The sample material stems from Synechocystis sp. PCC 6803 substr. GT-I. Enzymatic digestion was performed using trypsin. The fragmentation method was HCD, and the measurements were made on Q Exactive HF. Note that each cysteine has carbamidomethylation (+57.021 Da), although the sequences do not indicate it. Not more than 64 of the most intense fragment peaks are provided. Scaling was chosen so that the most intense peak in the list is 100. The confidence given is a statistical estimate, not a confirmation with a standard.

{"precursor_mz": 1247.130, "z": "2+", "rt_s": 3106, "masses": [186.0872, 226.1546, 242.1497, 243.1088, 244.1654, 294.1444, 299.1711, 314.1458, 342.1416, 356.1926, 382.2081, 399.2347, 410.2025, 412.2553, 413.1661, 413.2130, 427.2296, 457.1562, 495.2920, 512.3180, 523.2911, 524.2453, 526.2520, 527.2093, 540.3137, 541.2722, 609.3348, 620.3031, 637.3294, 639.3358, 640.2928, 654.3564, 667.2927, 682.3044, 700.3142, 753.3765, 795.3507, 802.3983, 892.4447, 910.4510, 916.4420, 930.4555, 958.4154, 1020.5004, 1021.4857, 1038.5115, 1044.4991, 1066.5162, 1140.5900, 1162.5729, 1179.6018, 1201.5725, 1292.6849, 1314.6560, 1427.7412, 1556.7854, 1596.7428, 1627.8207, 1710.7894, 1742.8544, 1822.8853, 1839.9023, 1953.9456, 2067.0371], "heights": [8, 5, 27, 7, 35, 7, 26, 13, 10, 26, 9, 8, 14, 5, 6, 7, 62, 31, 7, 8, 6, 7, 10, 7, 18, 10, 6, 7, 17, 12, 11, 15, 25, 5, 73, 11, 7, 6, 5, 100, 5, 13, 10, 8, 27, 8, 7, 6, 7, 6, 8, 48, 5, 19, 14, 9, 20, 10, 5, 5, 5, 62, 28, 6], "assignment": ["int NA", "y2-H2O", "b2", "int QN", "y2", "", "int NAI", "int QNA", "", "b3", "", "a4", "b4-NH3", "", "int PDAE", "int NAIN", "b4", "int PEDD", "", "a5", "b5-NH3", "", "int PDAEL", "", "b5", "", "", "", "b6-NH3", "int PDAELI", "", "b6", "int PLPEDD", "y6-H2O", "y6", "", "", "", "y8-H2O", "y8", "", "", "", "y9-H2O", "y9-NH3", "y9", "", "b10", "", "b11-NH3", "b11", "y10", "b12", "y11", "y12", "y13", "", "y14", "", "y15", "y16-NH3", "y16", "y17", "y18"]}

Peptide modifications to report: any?
No, there is none to report.

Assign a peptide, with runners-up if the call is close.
{"IQNAINPDAELIYQPLPEDDPK": "confident, 99%"}

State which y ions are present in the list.
y2, y6, y8, y9, y10, y11, y12, y13, y14, y15, y16, y17 and y18.